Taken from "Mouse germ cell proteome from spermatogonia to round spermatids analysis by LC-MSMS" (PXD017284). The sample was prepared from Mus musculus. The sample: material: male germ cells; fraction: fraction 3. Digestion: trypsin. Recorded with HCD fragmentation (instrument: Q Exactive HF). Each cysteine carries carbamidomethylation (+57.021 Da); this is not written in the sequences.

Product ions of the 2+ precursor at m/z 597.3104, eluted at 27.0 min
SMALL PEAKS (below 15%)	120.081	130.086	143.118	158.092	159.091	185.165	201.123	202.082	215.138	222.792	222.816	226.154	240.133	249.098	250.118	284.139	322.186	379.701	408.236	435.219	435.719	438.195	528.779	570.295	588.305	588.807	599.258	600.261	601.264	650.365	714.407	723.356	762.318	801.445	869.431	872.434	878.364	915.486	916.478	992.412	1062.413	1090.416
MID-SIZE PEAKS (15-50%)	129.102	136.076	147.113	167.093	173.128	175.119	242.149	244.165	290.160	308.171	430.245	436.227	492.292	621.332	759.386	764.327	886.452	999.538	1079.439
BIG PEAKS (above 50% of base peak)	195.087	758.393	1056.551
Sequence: HGLQHEGIFR (prob. 99%)
Modifications: none | Error: -3.3 ppm | Share of listed intensity explained: 59% | Taxon: Mus musculus
Peak identities:
imm. F 120.08
y1-NH3 158.09
a2 167.09
y1 175.12
b2 195.09
internal LQ 242.15
b3-H2O 290.16
b3 308.17
y2 322.19
y6²⁺ 379.70
a4 408.24
y7-NH3²⁺ 435.22
y7-NH3²⁺ iso1 435.72
b4 436.23
y4 492.29
y9²⁺ 528.78
parent-H2O²⁺ 588.31
parent-H2O²⁺ iso1 588.81
y5 621.33
y6 758.39
y7-NH3 869.43
b8 872.43
y7 886.45
y8 999.54
y9 1056.55